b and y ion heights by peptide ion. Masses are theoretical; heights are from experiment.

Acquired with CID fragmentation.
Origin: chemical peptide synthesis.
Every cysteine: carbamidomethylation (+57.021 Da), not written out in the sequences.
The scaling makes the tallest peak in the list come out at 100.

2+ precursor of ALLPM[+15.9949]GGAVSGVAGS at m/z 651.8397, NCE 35
185.128 | 1 [b2]
234.108 | 6 [y3]
298.213 | 33 [b3]
333.177 | 2 [y4]
390.198 | 6 [y5]
395.265 | 1 [b4]
477.230 | 40 [y6]
542.301 | 24 [b5]
576.299 | 48 [y7]
599.322 | 71 [b6]
656.344 | 4 [b7]
704.357 | 2 [y9]
727.381 | 33 [b8]
761.379 | 15 [y10]
826.449 | 50 [b9]
908.414 | 1 [y11]
913.481 | 14 [b10]
970.503 | 5 [b11]
1005.467 | 100 [y12]
1069.571 | 47 [b12]
1118.551 | 1 [y13]
1140.608 | 15 [b13]
1197.630 | 1 [b14]
1231.635 | 1 [y14]

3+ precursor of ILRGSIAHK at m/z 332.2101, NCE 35
147.113 | 6 [y1]
178.108 | 2 [y3^2]
192.142 | 1 [b3^2]
220.653 | 1 [b4^2]
227.175 | 5 [b2]
234.650 | 2 [y4^2]
264.169 | 2 [b5^2]
278.166 | 2 [y5^2]
284.172 | 3 [y2]
306.677 | 30 [y6^2]
320.711 | 32 [b6^2]
355.209 | 13 [y3]
356.229 | 2 [b7^2]
383.277 | 2 [b3]
384.727 | 19 [y7^2]
424.759 | 9 [b8^2]
440.298 | 4 [b4]
441.269 | 100 [y8^2]
468.293 | 3 [y4]
527.330 | 6 [b5]
555.325 | 1 [y5]
612.346 | 1 [y6]
640.414 | 1 [b6]
711.451 | 1 [b7]

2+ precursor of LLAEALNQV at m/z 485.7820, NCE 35
227.175 | 5 [b2]
246.145 | 15 [y2]
298.213 | 26 [b3]
360.188 | 2 [y3]
427.255 | 100 [b4]
473.272 | 2 [y4]
498.292 | 1 [b5]
544.309 | 22 [y5]
611.376 | 1 [b6]
673.352 | 2 [y6]
725.419 | 3 [b7]
744.389 | 8 [y7]
853.478 | 10 [b8]
857.473 | 2 [y8]

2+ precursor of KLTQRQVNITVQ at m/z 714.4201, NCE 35
242.186 | 1 [b2]
246.145 | 3 [y2]
343.234 | 1 [b3]
347.193 | 2 [y3]
378.230 | 1 [b6^2]
427.764 | 2 [b7^2]
460.277 | 2 [y4]
471.293 | 1 [b4]
479.277 | 1 [y8^2]
484.785 | 6 [b8^2]
541.327 | 23 [b9^2]
543.307 | 1 [y9^2]
574.320 | 6 [y5]
591.851 | 25 [b10^2]
593.831 | 1 [y10^2]
627.394 | 16 [b5]
641.385 | 100 [b11^2]
650.373 | 3 [y11^2]
673.388 | 1 [y6]
755.452 | 3 [b6]
801.446 | 1 [y7]
854.521 | 16 [b7]
957.548 | 2 [y8]
968.564 | 8 [b8]
1081.648 | 20 [b9]
1085.606 | 1 [y9]
1182.695 | 6 [b10]
1186.654 | 5 [y10]
1281.764 | 6 [b11]
1299.738 | 3 [y11]

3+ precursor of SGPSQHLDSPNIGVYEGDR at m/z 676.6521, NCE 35
242.114 | 1 [b3]
290.146 | 1 [y2]
320.140 | 3 [y5^2]
329.146 | 1 [b4]
347.167 | 9 [y3]
354.177 | 1 [b7^2]
398.185 | 2 [y7^2]
454.727 | 4 [y8^2]
455.207 | 4 [b9^2]
457.204 | 2 [b5]
476.210 | 13 [y4]
560.275 | 41 [y10^2]
560.755 | 41 [b11^2]
594.263 | 13 [b6]
603.791 | 44 [y11^2]
617.297 | 66 [b12^2]
639.273 | 77 [y5]
645.807 | 31 [b13^2]
661.305 | 5 [y12^2]
695.341 | 17 [b14^2]
707.347 | 7 [b7]
738.342 | 20 [y6]
776.873 | 14 [b15^2]
786.376 | 5 [y14^2]
795.363 | 100 [y7]
822.374 | 13 [b8]
841.394 | 13 [b16^2]
850.405 | 3 [y15^2]
893.921 | 8 [y16^2]
908.447 | 14 [y8]
909.406 | 21 [b9]
927.419 | 6 [b18^2]
942.448 | 4 [y17^2]
970.958 | 1 [y18^2]
1006.459 | 1 [b10]
1022.490 | 4 [y9]
1119.543 | 1 [y10]
1120.502 | 5 [b11]
1206.575 | 2 [y11]
1233.586 | 2 [b12]
1290.607 | 1 [b13]
1321.602 | 1 [y12]
1389.676 | 1 [b14]
1434.686 | 1 [y13]

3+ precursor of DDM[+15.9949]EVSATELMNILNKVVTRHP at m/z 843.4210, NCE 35
378.097 | 4 [b3]
409.231 | 1 [y3]
418.759 | 4 [y7^2]
475.780 | 1 [y8^2]
507.139 | 12 [b4]
510.278 | 3 [y4]
606.208 | 8 [b5]
609.347 | 2 [y5]
645.886 | 6 [y11^2]
693.240 | 11 [b6]
708.415 | 7 [y6]
711.406 | 10 [y12^2]
832.469 | 6 [y14^2]
836.510 | 1 [y7]
882.993 | 9 [y15^2]
910.924 | 2 [b16^2]
918.512 | 27 [y16^2]
960.458 | 3 [b17^2]
962.028 | 100 [y17^2]
1009.992 | 2 [b18^2]
1011.562 | 23 [y18^2]
1060.516 | 1 [b19^2]
1063.637 | 1 [y9]
1076.083 | 23 [y19^2]
1107.451 | 3 [b10]
1138.567 | 10 [b20^2]
1149.601 | 13 [y20^2]
1207.096 | 7 [b21^2]
1207.114 | 7 [y21^2]
1421.805 | 1 [y12]

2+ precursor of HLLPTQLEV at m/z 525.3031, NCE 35
231.147 | 1 [b4^2]
247.129 | 4 [y2]
251.150 | 1 [b2]
345.700 | 3 [b6^2]
360.213 | 3 [y3]
364.234 | 7 [b3]
402.242 | 20 [b7^2]
461.287 | 1 [b4]
466.764 | 100 [b8^2]
488.271 | 1 [y4]
562.335 | 1 [b5]
589.319 | 1 [y5]
686.372 | 7 [y6]
690.393 | 11 [b6]
799.456 | 1 [y7]
803.477 | 15 [b7]
912.540 | 1 [y8]
932.520 | 9 [b8]

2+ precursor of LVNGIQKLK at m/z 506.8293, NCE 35
147.113 | 2 [y1]
213.160 | 6 [b2]
260.197 | 3 [y2]
315.221 | 1 [y5^2]
327.203 | 3 [b3]
384.224 | 7 [b4]
388.292 | 3 [y3]
400.753 | 32 [y7^2]
433.777 | 1 [b8^2]
450.287 | 12 [y8^2]
497.308 | 100 [b5]
516.350 | 5 [y4]
625.367 | 2 [b6]
629.434 | 3 [y5]
686.456 | 10 [y6]
753.462 | 3 [b7]
800.499 | 37 [y7]
866.546 | 16 [b8]
899.567 | 1 [y8]

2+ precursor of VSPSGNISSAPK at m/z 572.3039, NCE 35
187.108 | 13 [b2]
244.166 | 10 [y2]
284.160 | 1 [b3]
315.203 | 5 [y3]
371.193 | 5 [b4]
387.211 | 1 [y8^2]
402.235 | 7 [y4]
428.214 | 2 [b5]
430.727 | 1 [y9^2]
489.267 | 18 [y5]
522.770 | 81 [y11^2]
542.257 | 2 [b6]
602.351 | 6 [y6]
655.341 | 7 [b7]
716.394 | 7 [y7]
742.373 | 2 [b8]
773.415 | 28 [y8]
829.405 | 3 [b9]
860.447 | 17 [y9]
900.442 | 14 [b10]
957.500 | 100 [y10]
997.495 | 1 [b11]
1044.532 | 3 [y11]

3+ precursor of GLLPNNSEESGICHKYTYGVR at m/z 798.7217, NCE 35
274.187 | 2 [y2]
284.197 | 64 [b3]
298.164 | 7 [y5^2]
331.209 | 9 [y3]
381.250 | 12 [b4]
494.272 | 39 [y4]
495.293 | 8 [b5]
512.272 | 18 [y8^2]
592.287 | 32 [y9^2]
595.320 | 19 [y5]
609.336 | 23 [b6]
648.830 | 19 [y10^2]
677.340 | 55 [y11^2]
696.367 | 20 [b7]
720.856 | 70 [y12^2]
758.383 | 46 [y6]
785.378 | 33 [y13^2]
818.891 | 5 [b15^2]
825.410 | 3 [b8]
886.478 | 49 [y7]
893.415 | 100 [y15^2]
900.423 | 8 [b16^2]
950.947 | 86 [b17^2]
954.453 | 16 [b9]
1023.537 | 10 [y8]
1041.485 | 11 [b10]
1060.989 | 8 [b19^2]
1098.506 | 7 [b11]
1112.526 | 92 [y19^2]
1169.068 | 2 [y20^2]
1183.568 | 4 [y9]
1211.590 | 5 [b12]
1296.652 | 7 [y10]
1353.673 | 5 [y11]
1371.621 | 5 [b13]
1440.705 | 5 [y12]
1508.680 | 1 [b14]

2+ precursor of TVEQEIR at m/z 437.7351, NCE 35
175.119 | 5 [y1]
201.123 | 26 [b2]
273.156 | 1 [y4^2]
288.203 | 6 [y2]
330.166 | 4 [b3]
337.677 | 7 [y5^2]
387.211 | 2 [y6^2]
417.246 | 5 [y3]
458.225 | 1 [b4]
545.304 | 12 [y4]
587.267 | 3 [b5]
674.347 | 100 [y5]
700.351 | 2 [b6]
773.415 | 1 [y6]